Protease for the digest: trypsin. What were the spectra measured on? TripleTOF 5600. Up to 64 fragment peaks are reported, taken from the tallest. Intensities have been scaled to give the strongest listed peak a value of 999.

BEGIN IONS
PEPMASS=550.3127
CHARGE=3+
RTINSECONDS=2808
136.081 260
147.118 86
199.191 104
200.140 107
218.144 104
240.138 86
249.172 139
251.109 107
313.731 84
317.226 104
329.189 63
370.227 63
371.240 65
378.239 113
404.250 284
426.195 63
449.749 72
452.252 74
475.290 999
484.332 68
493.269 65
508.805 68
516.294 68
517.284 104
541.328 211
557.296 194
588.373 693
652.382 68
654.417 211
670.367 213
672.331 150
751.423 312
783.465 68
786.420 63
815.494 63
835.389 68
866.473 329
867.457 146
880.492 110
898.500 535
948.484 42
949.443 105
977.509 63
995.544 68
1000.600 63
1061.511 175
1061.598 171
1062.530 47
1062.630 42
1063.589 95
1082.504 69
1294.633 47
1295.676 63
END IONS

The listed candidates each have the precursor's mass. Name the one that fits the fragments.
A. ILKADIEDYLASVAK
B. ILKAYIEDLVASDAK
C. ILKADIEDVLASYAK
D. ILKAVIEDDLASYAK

Option A: ILKADIEDYLASVAK. Matching b and y ions: 16 for A, 3 for B, 12 for C and 4 for D.

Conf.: very strong, 99%
Assigned peaks:
147.12	y(1)
218.14	y(2)
317.23	y(3)
404.25	y(4)
475.29	y(5)
588.37	y(6)
751.42	y(7)
866.47	y(8)
995.54	y(9)
1294.63	y(12)
541.33	b(5)
654.42	b(6)
783.47	b(7)
898.50	b(8)
449.75	b(8)(2+)
1061.51	b(9)
200.14	y(2)-18
977.51	y(9)-18
880.49	b(8)-18
1062.53	b(9) M+1